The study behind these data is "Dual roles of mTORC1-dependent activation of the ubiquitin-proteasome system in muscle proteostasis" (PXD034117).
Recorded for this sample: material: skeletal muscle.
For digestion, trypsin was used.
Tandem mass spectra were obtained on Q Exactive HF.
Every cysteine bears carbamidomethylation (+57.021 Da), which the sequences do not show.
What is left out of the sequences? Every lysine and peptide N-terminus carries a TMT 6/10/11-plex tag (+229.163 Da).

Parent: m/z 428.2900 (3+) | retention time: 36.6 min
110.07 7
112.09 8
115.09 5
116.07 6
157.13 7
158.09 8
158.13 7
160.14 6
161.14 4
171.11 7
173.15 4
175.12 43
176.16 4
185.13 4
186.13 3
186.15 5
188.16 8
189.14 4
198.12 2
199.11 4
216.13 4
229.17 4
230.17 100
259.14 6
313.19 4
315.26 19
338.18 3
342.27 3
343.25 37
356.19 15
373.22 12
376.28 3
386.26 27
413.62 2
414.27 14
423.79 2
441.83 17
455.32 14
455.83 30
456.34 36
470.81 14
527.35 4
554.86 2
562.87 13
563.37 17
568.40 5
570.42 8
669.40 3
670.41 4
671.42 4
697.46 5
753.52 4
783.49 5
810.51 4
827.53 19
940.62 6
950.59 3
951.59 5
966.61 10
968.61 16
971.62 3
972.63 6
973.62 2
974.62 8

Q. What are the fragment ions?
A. 175.12 y1 +R, 373.22 y3 +PT, 827.53 y5 +PK, 414.27 y5^2+, 940.62 y6 +L, 470.81 y6^2+, 343.25 b1 +I, 456.34 b2 +L, 455.83 b4^2+ +PK, 158.09 y1-NH3, 259.14 y2-NH3, 356.19 y3-NH3, 810.51 y5-NH3, 315.26 a1, 568.40 LPK internal, 112.09 immonium R-NH3, 230.17 tag ion

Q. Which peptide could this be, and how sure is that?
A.
* ILPKPTR	probable

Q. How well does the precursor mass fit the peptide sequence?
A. Calc. m/z 428.2919, error -4.4 ppm.

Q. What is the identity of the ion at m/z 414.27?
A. The ion observed at m/z 414.27 is y5^2+. It represents the last 5 residues (PKPTR), charge 2+.

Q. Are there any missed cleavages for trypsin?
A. No, none.

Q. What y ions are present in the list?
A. y1, y3, y5 and y6.